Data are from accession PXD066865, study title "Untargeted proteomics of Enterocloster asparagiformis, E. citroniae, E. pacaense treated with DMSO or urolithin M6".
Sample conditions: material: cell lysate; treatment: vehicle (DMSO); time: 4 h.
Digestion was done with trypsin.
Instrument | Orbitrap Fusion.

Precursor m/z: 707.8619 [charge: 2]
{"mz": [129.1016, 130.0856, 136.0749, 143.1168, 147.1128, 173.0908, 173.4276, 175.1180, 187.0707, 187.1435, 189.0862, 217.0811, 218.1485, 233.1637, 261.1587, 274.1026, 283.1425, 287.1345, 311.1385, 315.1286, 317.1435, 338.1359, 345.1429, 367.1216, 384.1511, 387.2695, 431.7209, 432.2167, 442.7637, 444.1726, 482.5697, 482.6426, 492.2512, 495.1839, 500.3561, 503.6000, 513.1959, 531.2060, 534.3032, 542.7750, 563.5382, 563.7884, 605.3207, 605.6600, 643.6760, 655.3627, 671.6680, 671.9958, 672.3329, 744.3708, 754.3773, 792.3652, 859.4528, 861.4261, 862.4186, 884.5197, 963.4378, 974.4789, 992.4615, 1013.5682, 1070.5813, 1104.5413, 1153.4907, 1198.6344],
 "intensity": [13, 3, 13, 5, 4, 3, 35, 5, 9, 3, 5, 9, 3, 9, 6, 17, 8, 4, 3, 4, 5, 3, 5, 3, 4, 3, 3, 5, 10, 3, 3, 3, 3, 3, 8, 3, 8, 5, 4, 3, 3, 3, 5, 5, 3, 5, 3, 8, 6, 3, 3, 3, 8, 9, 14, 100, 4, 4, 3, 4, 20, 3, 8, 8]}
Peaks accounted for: 175.1180 (y1 +R); 387.2695 (y3 +LV); 500.3561 (y4 +I); 884.5197 (y8); 442.7637 (y8++); 1013.5682 (y9 +E); 1070.5813 (y10 +G); 1198.6344 (y12 +GA); 217.0811 (b2 +SE); 274.1026 (b3 +G); 345.1429 (b4 +A); 531.2060 (b6 +GE); 384.1511 (b5-H2O); 513.1959 (b6-H2O); 189.0862 (a2); 317.1435 (a4); 173.0908 (int TA); 187.0707 (int EG); 315.1286 (int EGAG)
Best match: SEGAGEPTADILVR
Probability correct: 99%
Chemical formula: C59H99N17O23
Monoisotopic mass: 1413.7100 Da
Precursor error: -0.5 ppm
Intensity explained: 48%
Bonds covered: 8 of 13
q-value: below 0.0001
Species: Enterocloster citroniae
Observed mass: 1413.709 Da
Order not shown by the fragments: S1-E2, P7-D10, L12-V13